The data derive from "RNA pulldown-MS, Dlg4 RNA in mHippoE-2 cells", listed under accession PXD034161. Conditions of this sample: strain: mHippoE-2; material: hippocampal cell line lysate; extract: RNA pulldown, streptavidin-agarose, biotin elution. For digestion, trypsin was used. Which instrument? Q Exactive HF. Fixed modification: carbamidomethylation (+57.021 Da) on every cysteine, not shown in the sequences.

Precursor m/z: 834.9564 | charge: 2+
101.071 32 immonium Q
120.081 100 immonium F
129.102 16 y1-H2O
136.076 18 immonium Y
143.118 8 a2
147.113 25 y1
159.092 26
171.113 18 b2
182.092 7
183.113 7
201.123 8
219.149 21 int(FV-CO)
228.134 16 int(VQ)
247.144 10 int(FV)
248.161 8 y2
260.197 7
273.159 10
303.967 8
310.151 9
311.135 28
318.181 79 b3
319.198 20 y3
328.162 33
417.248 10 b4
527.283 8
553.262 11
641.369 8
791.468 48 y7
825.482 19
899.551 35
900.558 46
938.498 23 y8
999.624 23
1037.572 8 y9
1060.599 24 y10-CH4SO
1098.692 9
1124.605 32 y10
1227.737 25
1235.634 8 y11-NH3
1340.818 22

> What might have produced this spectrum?
GIFVQSVM[+15.9949]PYLVATK
Certainty: 99%

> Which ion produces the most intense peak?
What appears at m/z 120.081 is immonium F, namely the immonium ion of phenylalanine.

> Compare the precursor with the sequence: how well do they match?
m/z calculated: 834.9551. Resulting error: +1.5 ppm.

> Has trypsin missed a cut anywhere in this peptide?
It has none.

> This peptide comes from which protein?
Very-long-chain 3-oxoacyl-CoA reductase (Hsd17b12, O70503), residues 224 to 238.